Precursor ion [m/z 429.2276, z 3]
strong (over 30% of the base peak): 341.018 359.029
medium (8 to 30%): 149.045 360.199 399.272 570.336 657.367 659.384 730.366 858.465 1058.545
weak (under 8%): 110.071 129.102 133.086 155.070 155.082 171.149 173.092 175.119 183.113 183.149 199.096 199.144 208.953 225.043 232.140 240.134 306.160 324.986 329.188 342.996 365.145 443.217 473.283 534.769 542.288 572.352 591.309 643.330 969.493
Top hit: NLAEKSTVHMR
Est. probability: 90%
Modified residues: none
Calculated mass: 1284.6609 Da
Mass error: +0.1 ppm
Explained intensity: 14%
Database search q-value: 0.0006
Source protein: Vacuolar fusion protein CCZ1 homolog (CCZ1, P86791)
Residues: 385-395
Species: Homo sapiens
Peak identities:
110.071 imm. H
175.119 y1
306.160 y2
443.217 y3
542.288 y4
730.366 y6
858.465 y7
969.493 y8-H2O
1058.545 y9
Probable co-eluting peptide: EASPLGAGR, 2+, precursor 429.23. Ions: y2 232.140, y4 360.199, y5 473.283, y6 570.336, y7 657.367

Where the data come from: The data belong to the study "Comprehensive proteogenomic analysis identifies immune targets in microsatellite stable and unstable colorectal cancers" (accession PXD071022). The sample derives from Homo sapiens. Sample conditions: material: primary tumor tissue (colon); clinical group: colorectal adenocarcinoma; extract: HLA class I peptides (W6/32 immunoprecipitation). Which protease was used? None; the peptides were measured undigested. Spectra from Orbitrap Ascend.